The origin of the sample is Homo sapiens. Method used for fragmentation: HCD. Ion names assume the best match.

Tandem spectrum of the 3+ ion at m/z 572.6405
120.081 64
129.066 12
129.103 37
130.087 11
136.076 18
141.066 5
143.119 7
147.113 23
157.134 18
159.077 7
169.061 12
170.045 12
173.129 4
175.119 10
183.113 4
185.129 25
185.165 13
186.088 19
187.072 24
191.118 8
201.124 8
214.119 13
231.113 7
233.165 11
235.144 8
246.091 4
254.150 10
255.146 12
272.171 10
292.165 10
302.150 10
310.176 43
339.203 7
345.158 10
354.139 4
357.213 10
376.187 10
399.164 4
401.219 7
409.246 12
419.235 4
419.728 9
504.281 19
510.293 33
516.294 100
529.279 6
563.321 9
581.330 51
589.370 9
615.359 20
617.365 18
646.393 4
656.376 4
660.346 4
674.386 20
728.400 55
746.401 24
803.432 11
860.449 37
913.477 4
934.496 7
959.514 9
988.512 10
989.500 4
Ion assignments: 120.081: imm F | 129.103: y1-H2O | 130.087: y1-NH3 | 136.076: imm Y | 147.113: y1 | 159.077: internal-GE-CO | 169.061: internal-GE-H2O | 173.129: internal-TV-CO | 183.113: internal-TV-H2O | 186.088: internal-GQ | 187.072: internal-GE | 201.124: internal-TV | 292.165: y2-H2O | 310.176: y2 | 339.203: b3-H2O | 357.213: b3 | 376.187: internal-LDF | 409.246: y3 | 419.728: y7-H2O^2 | 504.281: b4 | 510.293: y4 | 563.321: y5-H2O | 581.330: y5 | 589.370: a5 | 617.365: b5 | 646.393: a6 | 656.376: b6-H2O | 674.386: b6 | 728.400: y6 | 803.432: b7 | 860.449: b8 | 913.477: y8 | 988.512: b9
Best hit: KLDFLGEGQFATVYK (confidence 0.99)
Modifications: none
Chemical formula: C81H122N18O23
Theoretical neutral mass: 1714.8930 Da
Share of listed intensity explained: 60%
Backbone bonds with an ion: 12 of 14
Protein's organism: Homo sapiens
Precursor neutral mass: 1714.900 Da